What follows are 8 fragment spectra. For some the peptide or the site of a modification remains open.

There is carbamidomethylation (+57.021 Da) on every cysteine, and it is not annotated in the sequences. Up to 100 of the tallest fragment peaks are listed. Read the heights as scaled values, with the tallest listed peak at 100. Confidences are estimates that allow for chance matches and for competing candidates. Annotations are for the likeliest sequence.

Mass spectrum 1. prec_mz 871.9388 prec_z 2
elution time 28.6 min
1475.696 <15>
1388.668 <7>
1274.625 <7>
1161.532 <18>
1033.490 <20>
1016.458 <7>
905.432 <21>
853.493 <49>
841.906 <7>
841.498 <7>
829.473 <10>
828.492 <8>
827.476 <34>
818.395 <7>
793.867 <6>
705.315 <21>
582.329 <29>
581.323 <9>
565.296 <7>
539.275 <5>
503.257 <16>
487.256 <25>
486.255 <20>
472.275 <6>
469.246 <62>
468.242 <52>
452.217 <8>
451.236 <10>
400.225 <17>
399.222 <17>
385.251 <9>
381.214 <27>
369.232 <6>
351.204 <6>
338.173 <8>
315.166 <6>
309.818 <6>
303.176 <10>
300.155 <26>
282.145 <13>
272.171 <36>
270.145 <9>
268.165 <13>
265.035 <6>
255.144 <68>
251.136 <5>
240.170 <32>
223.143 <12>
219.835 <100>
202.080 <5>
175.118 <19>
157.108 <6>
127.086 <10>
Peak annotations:
469.25 → b4
240.17 → a2
582.33 → b5
705.32 → y6
905.43 → y8
1033.49 → y9
175.12 → y1
1161.53 → y10
503.26 → y4
1475.70 → y13
268.17 → b2
127.09 → a1
451.24 → b4-H2O
303.18 → y2
338.17 → b3-NH3
452.22 → b4-NH3
1388.67 → y12
565.30 → b5-NH3
1016.46 → y9-NH3
1274.63 → y11
818.40 → y7
157.11 → y1-H2O
315.17 → internal-ISN
251.14 → b2-NH3
First choice: [+26.0157]-QISNLQQSISDAEQR [75%]

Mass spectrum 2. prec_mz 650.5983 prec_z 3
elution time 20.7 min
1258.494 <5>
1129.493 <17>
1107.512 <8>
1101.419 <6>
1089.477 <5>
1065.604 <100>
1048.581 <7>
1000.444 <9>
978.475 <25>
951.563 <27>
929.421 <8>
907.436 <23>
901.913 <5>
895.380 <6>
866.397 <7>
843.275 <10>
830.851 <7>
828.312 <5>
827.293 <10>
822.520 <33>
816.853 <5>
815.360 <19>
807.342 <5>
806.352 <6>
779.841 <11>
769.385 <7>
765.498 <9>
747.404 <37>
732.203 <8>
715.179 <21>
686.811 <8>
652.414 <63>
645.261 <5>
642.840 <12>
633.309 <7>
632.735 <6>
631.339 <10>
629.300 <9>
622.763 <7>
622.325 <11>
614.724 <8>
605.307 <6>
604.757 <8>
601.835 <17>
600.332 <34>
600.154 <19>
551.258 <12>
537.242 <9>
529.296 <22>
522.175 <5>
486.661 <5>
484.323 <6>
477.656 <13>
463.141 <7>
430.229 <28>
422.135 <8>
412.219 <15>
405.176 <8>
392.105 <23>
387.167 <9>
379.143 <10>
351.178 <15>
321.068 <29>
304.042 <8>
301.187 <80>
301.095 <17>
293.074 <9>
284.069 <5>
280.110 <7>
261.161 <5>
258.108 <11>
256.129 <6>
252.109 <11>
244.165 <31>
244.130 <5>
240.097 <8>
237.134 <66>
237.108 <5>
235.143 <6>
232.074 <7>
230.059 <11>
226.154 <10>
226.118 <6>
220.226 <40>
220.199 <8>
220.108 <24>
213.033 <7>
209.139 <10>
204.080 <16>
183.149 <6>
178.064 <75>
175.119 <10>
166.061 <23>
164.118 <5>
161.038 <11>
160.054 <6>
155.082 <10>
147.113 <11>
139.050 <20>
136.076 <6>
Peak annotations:
301.19 → y3
747.40 → y7
600.33 → y6
244.17 → y2
321.07 → b2
430.23 → y4
978.48 → y9
392.11 → b3
907.44 → y8
529.30 → y5
715.18 → b6
815.36 → y15^2
600.15 → b5
412.22 → y4-H2O
477.66 → b8-H2O^2
779.84 → y14^2
147.11 → y1
379.14 → internal-ACF
843.28 → b7
226.15 → y2-H2O
293.07 → a2
422.14 → b7^2
1107.51 → y10
463.14 → b4
895.38 → y16^2
806.35 → y15-H2O^2
486.66 → b8^2
522.18 → b9^2
First choice: CCAADDKEACFAVEGPK, carrying a sodium ion in place of a proton (+21.982 Da) at an undetermined site [90%]

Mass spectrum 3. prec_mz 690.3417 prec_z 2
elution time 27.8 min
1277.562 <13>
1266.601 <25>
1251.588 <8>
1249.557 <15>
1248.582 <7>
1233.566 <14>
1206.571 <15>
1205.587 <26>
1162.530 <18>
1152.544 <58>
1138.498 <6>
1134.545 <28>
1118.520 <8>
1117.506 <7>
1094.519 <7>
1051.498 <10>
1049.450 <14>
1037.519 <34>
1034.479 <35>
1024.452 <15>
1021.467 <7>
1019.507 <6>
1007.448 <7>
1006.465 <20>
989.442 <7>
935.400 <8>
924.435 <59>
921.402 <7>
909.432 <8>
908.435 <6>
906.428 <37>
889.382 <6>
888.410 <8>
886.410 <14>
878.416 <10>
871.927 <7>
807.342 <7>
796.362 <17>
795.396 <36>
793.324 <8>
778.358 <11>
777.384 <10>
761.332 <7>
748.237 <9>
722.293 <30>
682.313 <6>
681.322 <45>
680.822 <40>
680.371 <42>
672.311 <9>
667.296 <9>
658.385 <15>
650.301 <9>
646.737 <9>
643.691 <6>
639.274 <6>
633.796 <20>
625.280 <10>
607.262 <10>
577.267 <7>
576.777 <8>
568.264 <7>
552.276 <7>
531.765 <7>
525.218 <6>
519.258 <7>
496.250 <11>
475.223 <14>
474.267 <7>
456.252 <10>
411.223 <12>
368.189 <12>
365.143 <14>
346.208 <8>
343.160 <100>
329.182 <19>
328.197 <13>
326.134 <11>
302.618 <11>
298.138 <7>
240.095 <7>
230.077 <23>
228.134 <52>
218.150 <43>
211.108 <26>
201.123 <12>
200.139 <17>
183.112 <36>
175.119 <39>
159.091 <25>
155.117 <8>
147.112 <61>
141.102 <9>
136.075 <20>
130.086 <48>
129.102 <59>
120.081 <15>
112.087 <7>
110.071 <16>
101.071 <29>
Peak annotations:
343.16 → b3
147.11 → y1
129.10 → y1-H2O
924.44 → y8
1152.54 → y10
228.13 → b2
130.09 → y1-NH3
218.15 → y2
795.40 → y7
1034.48 → b9
1037.52 → y9
722.29 → b6
101.07 → immonium Q
1134.55 → y10-H2O
211.11 → b2-NH3
1266.60 → y11
230.08 → internal-ND
633.80 → y11^2
329.18 → y3-NH3
1162.53 → b10
200.14 → a2
658.39 → y6
1249.56 → y11-NH3
1233.57 → b11
328.20 → y3-H2O
201.12 → y2-NH3
326.13 → b3-NH3
625.28 → y11-NH3^2
777.38 → y7-H2O
456.25 → y4-H2O
346.21 → y3
576.78 → y10^2
888.41 → b8-H2O
793.32 → b7
519.26 → y9^2
474.27 → y4
568.26 → b5-NH3
1248.58 → y11-H2O
1019.51 → y9-H2O
889.38 → b8-NH3
First choice: LNDLEDALQQAK + a sodium ion in place of a proton (+21.982 Da) (site open) [90%]

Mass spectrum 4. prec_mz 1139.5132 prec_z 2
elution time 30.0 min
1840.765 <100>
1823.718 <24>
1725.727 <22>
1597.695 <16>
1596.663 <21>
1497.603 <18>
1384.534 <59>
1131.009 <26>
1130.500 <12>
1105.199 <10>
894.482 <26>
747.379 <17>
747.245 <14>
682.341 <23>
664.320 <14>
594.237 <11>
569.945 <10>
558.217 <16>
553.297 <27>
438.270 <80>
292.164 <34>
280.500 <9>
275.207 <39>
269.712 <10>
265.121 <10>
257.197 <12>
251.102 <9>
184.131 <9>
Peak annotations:
1840.77 → b16
438.27 → y3
1384.53 → b12
275.21 → y2
292.16 → internal-YK
553.30 → y4
894.48 → y7
1131.01 → prec-NH3^2
1823.72 → b16-NH3
682.34 → y5
1725.73 → b15
1596.66 → b14
1497.60 → b13
664.32 → y5-H2O
257.20 → y2-H2O
1130.50 → prec-H2O^2
First choice: TSQNSELNNMQDLVEDYKK and a sodium ion in place of a proton (+21.982 Da), position not fixed by the fragments [40%]

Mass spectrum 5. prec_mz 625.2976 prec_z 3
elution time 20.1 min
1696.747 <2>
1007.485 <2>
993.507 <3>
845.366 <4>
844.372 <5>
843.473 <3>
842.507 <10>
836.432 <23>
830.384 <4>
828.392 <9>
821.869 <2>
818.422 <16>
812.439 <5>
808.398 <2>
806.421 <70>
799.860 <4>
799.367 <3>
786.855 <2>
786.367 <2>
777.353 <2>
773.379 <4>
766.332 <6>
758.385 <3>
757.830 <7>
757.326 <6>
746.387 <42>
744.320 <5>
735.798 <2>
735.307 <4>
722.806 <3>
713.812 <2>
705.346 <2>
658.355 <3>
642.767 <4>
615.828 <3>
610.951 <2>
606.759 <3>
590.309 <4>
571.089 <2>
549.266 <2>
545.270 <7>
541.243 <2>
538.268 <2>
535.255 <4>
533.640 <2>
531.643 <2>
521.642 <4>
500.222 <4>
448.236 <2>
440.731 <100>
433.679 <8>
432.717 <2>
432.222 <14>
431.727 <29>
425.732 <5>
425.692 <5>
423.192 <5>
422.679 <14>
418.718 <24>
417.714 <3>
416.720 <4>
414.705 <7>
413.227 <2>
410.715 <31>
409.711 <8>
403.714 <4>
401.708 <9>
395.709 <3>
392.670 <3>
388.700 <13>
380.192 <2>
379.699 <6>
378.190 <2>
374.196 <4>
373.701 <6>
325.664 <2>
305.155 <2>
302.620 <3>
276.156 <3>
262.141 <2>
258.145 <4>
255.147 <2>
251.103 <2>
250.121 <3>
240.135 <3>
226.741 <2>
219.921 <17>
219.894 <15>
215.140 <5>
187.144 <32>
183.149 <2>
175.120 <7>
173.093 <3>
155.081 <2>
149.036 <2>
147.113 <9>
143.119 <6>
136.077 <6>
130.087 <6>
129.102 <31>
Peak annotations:
187.14 → a2
129.10 → y1-H2O
147.11 → y1
757.83 → y15-NH3^2
757.33 → y15-H2O^2
130.09 → y1-NH3
766.33 → y15^2
215.14 → b2
416.72 → b8^2
590.31 → y6
258.15 → y2-H2O
830.38 → y16^2
500.22 → b9^2
799.86 → b16^2
276.16 → y2
821.87 → y16-NH3^2
448.24 → y4
705.35 → y7
713.81 → b14^2
First choice: TLKGETTTEAVDAATAEK + a potassium ion in place of a proton (+37.956 Da) (site open) [40%]

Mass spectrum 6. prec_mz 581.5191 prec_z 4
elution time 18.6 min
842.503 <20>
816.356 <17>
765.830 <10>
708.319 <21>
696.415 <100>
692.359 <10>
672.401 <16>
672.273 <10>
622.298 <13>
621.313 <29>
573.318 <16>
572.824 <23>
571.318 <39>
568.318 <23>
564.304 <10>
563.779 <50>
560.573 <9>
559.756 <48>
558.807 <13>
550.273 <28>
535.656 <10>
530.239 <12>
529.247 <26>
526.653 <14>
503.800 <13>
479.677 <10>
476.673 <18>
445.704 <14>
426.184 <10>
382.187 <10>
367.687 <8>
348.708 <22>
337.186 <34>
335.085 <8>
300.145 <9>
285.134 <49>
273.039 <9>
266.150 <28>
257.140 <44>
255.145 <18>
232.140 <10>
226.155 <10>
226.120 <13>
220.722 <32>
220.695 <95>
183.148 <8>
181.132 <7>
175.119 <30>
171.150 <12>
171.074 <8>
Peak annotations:
696.42 → y7
285.13 → b2
257.14 → a2
337.19 → internal-PPAA
621.31 → b6
266.15 → internal-PPA
550.27 → b5
529.25 → y10^2
348.71 → y7^2
708.32 → y14^2
816.36 → y16^2
226.12 → internal-PGA
382.19 → b3
765.83 → y15^2
First choice: HFPPAAATDTAADAHDPARPGAK, carrying a calcium ion in place of two protons (+37.947 Da) at an undetermined site [40%]

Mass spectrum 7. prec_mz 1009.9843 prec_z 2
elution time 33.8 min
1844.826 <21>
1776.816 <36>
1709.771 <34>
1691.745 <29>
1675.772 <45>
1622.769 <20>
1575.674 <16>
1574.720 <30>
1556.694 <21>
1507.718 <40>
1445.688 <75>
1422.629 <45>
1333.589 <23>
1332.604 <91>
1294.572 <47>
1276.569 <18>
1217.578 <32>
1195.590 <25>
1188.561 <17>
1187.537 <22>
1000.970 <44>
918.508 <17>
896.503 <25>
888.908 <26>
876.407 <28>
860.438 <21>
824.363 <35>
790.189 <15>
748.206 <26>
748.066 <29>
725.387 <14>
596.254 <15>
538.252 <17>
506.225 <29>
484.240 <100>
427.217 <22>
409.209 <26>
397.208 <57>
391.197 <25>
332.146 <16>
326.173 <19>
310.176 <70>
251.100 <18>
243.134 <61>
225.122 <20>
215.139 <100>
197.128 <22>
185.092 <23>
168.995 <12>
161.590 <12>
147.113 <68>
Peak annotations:
215.14 → a2
484.24 → y4
1332.60 → y11
1445.69 → y12
310.18 → y2
147.11 → y1
243.13 → b2
397.21 → y3
1294.57 → b11
1422.63 → b12
1675.77 → y14
1000.97 → prec-H2O^2
1776.82 → y15
1709.77 → b15
1217.58 → y10
1574.72 → y13
876.41 → y7
888.91 → y15^2
427.22 → b4-H2O
1622.77 → b14
225.12 → b2-H2O
326.17 → b3-H2O
251.10 → internal-SY
1276.57 → b11-H2O
332.15 → internal-TTE
725.39 → y6
First choice: ELTTEIDNNIEQISSYK plus a sodium ion in place of a proton (+21.982 Da), site not determined [90%]

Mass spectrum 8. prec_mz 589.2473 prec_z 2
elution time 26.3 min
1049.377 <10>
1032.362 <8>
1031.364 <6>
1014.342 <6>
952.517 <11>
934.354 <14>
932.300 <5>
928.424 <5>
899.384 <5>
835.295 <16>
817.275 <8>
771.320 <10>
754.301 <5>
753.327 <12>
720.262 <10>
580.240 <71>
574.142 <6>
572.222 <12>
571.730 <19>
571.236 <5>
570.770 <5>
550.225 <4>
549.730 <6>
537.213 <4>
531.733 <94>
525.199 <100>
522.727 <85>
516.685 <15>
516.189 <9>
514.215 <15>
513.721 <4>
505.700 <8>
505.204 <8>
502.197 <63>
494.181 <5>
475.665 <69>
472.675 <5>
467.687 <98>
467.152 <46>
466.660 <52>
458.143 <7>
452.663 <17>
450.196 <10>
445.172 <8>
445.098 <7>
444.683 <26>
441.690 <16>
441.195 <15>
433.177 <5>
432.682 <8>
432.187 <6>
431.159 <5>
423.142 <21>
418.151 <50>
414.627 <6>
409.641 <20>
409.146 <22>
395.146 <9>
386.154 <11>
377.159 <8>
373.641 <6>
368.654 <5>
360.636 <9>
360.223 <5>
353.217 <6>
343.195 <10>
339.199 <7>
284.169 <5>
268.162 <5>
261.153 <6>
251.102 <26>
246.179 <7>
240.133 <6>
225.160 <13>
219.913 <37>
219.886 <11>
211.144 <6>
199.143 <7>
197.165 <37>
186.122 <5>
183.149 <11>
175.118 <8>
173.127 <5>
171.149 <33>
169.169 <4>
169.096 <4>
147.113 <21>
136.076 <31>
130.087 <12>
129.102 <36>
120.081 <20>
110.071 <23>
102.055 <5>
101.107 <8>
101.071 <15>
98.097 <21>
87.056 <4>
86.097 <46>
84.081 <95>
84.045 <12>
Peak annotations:
84.08 → immonium K-NH3
531.73 → y8^2
522.73 → y8-H2O^2
580.24 → prec-H2O^2
86.10 → immonium L/I
129.10 → y1-H2O
136.08 → immonium Y
251.10 → a2
147.11 → y1
441.69 → y7-NH3^2
441.20 → y7-H2O^2
101.07 → immonium Q
130.09 → y1-NH3
753.33 → y6-H2O
84.05 → immonium Q-NH3
771.32 → y6
450.20 → y7^2
343.20 → y3-NH3
101.11 → immonium K
377.16 → y6-H2O^2
1032.36 → b8 M+1
246.18 → y2
574.14 → b4
1014.34 → b8-NH3
1031.36 → b8
932.30 → b7
899.38 → y7
360.22 → y3
754.30 → y6-NH3
87.06 → immonium N
First choice: DYQELMNVK, carrying a calcium ion in place of two protons (+37.947 Da) at an undetermined site [90%]

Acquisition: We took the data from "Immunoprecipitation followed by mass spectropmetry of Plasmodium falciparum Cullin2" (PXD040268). Sample organism: Plasmodium falciparum 3D7. Saponin-isolated parasites lysed in NP-40 buffer, anti-HA immunoprecipitation with protein A/G beads, SDS elution, in-gel stacking, trypsin digestion; LC-MS/MS on Q Exactive HF with HCD fragmentation. The digest was prepared with trypsin. Acquisition details: instrument Q Exactive HF, fragmentation HCD.